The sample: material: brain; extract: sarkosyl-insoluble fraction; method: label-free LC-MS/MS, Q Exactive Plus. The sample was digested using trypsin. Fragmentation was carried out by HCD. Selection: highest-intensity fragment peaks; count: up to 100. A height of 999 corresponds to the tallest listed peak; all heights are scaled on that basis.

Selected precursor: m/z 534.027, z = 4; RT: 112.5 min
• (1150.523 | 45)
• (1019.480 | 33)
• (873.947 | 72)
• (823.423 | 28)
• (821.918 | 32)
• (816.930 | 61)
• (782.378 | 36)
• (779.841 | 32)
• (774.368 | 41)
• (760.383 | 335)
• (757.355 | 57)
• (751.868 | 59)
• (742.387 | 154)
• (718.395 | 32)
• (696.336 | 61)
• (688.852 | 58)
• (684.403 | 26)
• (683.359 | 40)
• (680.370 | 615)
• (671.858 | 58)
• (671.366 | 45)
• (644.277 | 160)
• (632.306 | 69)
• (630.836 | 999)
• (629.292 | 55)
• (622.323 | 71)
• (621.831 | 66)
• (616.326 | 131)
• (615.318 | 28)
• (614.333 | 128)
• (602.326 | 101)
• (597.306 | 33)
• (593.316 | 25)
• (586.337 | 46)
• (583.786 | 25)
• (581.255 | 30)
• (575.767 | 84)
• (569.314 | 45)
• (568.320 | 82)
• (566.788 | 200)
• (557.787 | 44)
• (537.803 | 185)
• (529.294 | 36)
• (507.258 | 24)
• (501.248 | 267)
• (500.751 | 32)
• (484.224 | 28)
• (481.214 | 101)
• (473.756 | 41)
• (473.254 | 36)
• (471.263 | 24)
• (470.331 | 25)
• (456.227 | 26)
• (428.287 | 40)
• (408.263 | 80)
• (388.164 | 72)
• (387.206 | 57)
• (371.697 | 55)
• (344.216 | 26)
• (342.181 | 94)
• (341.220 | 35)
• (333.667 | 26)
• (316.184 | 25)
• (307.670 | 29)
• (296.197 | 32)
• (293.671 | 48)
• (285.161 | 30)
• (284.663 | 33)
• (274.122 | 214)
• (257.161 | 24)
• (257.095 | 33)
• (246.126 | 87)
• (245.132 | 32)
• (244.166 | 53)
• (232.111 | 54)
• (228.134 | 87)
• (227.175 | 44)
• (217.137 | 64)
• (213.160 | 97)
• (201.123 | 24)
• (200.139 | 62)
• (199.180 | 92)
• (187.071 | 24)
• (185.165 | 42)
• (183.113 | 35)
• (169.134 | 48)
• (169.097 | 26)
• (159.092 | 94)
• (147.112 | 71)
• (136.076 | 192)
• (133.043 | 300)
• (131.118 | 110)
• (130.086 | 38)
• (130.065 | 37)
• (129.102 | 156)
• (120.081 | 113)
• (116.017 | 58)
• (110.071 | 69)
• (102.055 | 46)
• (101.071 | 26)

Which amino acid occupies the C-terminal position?
That is lysine (K).

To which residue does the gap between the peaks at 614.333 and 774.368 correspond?
The residue mass of cysteine (C) with carbamidomethylation is 160.031, which matches the gap of 160.035.

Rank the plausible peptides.
1. LC[Carbamidomethyl]LNIC[Carbamidomethyl]VGESGDRLTRAAK: 0.99

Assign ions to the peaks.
{"630.836": "y12 2+", "680.370": "y13 2+", "760.383": "y14 2+", "133.043": "imm(C(cam))", "501.248": "b4", "274.122": "b2", "537.803": "y10 2+", "129.102": "y1-H2O", "614.333": "b5", "602.326": "y11 2+", "228.134": "int(LN)", "246.126": "a2", "408.263": "y7 2+", "388.164": "int(C[Carbamidomethyl]LN)", "873.947": "y16 2+", "622.323": "y12-NH3 2+", "147.112": "y1", "621.831": "y12-H2O 2+", "200.139": "y2-H2O", "816.930": "y15 2+", "751.868": "y14-NH3 2+", "671.858": "y13-NH3 2+", "387.206": "b3", "586.337": "a5", "102.055": "imm(E)", "671.366": "y13-H2O 2+", "774.368": "b6", "130.086": "y1-NH3", "473.254": "a4", "529.294": "y10-NH3 2+", "341.220": "int(LNI)", "597.306": "b5-NH3", "484.224": "b4-NH3", "593.316": "y11-H2O 2+", "507.258": "y14 3+", "187.071": "int(GE)", "201.123": "y2-NH3"}

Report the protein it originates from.
Large ribosomal subunit protein uL5 (RPL11, P62913), residues 20 to 38.

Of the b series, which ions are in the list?
b2, b3, b4, b5 and b6.

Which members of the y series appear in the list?
y1, y7, y10, y11, y12, y13, y14, y15 and y16.

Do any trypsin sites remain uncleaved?
Yes; the enzyme missed 2, after R13 and R16.